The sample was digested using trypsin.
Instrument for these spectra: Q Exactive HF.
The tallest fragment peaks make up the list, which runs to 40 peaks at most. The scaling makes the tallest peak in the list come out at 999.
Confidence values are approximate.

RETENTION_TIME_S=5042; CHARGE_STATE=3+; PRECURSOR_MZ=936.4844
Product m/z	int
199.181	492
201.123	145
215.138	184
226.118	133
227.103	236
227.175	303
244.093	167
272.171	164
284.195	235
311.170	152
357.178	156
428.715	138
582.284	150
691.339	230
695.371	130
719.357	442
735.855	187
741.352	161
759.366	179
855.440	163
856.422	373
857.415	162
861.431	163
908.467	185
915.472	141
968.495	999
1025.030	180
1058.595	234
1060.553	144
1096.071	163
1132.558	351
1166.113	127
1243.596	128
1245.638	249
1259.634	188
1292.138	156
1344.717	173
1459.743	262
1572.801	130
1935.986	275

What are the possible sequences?
ILGEGM[Oxidation]AAIPEHIDVIYLHGFGWPR
Chance of being right: 99%

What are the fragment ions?
272.171: y(2) | 719.357: y(6) | 856.422: y(7) | 428.715: y(7)²⁺ | 1132.558: y(9) | 1245.638: y(10) | 1344.717: y(11) | 1459.743: y(12) | 1572.801: y(13) | 855.440: y(14)²⁺ | 1935.986: y(16) | 968.495: y(16)²⁺ | 1025.030: y(17)²⁺ | 1060.553: y(18)²⁺ | 1096.071: y(19)²⁺ | 227.175: b(2) | 284.195: b(3) | 759.366: b(8) | 695.371: b(8)-CH4SO | 741.352: b(8)-H2O | 1259.634: b(23)-H2O²⁺ | 199.181: a(2) | 227.103: int(PE) | 244.093: int(GEG) | 357.178: int(LGEG) | 691.339: int(PEHIDV)

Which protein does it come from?
Peroxisomal bifunctional enzyme (EHHADH, A0AAA9SND8), residues 634 to 658.

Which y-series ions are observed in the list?
y2, y6, y7, y9, y10, y11, y12, y13, y14, y16, y17, y18 and y19.